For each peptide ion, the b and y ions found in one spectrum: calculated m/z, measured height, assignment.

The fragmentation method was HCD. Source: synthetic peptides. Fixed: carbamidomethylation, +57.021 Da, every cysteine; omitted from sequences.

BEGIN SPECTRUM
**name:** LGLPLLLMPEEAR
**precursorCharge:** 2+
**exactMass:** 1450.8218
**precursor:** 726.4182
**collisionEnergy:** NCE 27
质荷比, 相对强度, 归属
1168.639, 19, y10
1071.587, 7, y9
958.503, 23, y8
851.542, 2, b8
845.419, 40, y7
732.334, 41, y6
720.502, 5, b7
641.365, 8, y11 2+
607.418, 16, b6
601.294, 53, y5
584.823, 100, y10 2+
494.334, 15, b5
381.250, 7, b4
375.199, 2, y3
284.197, 6, b3
246.156, 5, y2
175.119, 1, y1
171.113, 3, b2
END SPECTRUM

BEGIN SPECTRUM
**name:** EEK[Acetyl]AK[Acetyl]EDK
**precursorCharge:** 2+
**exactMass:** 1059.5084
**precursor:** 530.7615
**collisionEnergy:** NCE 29
质荷比, 相对强度, 归属
931.473, 3, y7
802.430, 38, y6
632.325, 100, y5
561.288, 53, y4
466.240, 2, y7 2+
429.198, 7, b3
401.719, 33, y6 2+
259.092, 6, b2
147.113, 8, y1
END SPECTRUM

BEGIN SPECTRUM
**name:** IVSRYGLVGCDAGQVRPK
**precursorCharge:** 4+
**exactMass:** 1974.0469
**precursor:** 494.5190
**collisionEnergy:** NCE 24
质荷比, 相对强度, 归属
888.530, 1, b8
789.462, 6, b7
760.388, 1, y14 2+
684.415, 4, y6
676.378, 4, b6
650.346, 1, y12 2+
621.328, 45, y17 3+
610.808, 2, b11 2+
593.803, 8, y11 2+
588.305, 100, y16 3+
559.295, 1, y15 3+
544.269, 20, y10 2+
515.759, 3, y9 2+
499.335, 2, y4
435.743, 2, y8 2+
400.267, 1, y3
396.205, 3, y11 3+
378.230, 4, y7 2+
363.182, 1, y10 3+
342.711, 2, y6 2+
244.166, 2, y2
213.160, 7, b2
147.113, 1, y1
END SPECTRUM

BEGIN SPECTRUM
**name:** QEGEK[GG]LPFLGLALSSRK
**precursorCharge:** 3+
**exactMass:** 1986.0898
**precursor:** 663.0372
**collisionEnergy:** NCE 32
质荷比, 相对强度, 归属
1301.794, 2, y12
1213.621, 2, b10
1188.710, 28, y11
1156.600, 1, b9
1091.657, 9, y10
1043.516, 3, b8
944.589, 31, y9
930.023, 2, y16 2+
865.502, 12, y15 2+
831.505, 100, y8
799.394, 5, b6
774.483, 22, y7
772.470, 7, y13 2+
663.856, 2, b11 2+
661.399, 83, y6
651.401, 13, y12 2+
607.314, 1, b10 2+
594.859, 32, y11 2+
590.362, 56, y5
546.332, 3, y10 2+
522.261, 3, b8 2+
477.278, 42, y4
472.798, 10, y9 2+
448.727, 2, b7 2+
444.173, 4, b4
416.256, 13, y8 2+
390.246, 8, y3
387.745, 8, y7 2+
331.203, 10, y6 2+
315.130, 2, b3
303.214, 1, y2
295.685, 5, y5 2+
258.108, 9, b2
239.143, 1, y4 2+
147.113, 6, y1
END SPECTRUM

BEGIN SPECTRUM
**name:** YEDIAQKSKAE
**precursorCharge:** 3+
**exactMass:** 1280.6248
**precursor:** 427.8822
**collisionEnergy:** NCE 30
质荷比, 相对强度, 归属
989.526, 5, y9
761.415, 72, y7
690.378, 26, y6
562.320, 68, y5
559.788, 100, y10 2+
521.224, 6, b4
495.267, 91, y9 2+
437.753, 48, y8 2+
434.225, 50, y4
408.140, 23, b3
381.211, 63, y7 2+
347.193, 17, y3
345.693, 8, y6 2+
293.113, 27, b2
219.098, 34, y2
148.060, 60, y1
END SPECTRUM

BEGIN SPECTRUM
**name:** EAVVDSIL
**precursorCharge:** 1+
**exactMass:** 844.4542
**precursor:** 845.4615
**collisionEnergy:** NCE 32
质荷比, 相对强度, 归属
714.367, 2, b7
601.283, 15, b6
546.313, 2, y5
514.251, 8, b5
399.224, 20, b4
300.155, 100, b3
245.186, 5, y2
201.087, 66, b2
END SPECTRUM

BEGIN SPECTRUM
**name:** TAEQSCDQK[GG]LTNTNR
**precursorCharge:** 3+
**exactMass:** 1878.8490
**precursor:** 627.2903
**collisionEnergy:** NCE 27
质荷比, 相对强度, 归属
1450.670, 2, y11
1363.638, 2, y10
1203.608, 5, y9
1162.479, 3, b9
1088.581, 6, y8
960.522, 13, y7
920.341, 5, b8
889.908, 12, y14 2+
854.389, 63, y13 2+
792.283, 4, b7
789.868, 27, y12 2+
725.839, 57, y11 2+
718.384, 64, y6
688.809, 2, b11 2+
682.323, 16, y10 2+
677.256, 2, b6
638.285, 2, b10 2+
605.300, 100, y5
602.307, 9, y9 2+
581.743, 9, b9 2+
544.794, 7, y8 2+
517.225, 5, b5
504.252, 37, y4
480.765, 13, y7 2+
430.193, 8, b4
390.210, 14, y3
359.696, 1, y6 2+
303.154, 2, y5 2+
302.135, 16, b3
289.162, 6, y2
175.119, 4, y1
173.092, 58, b2
END SPECTRUM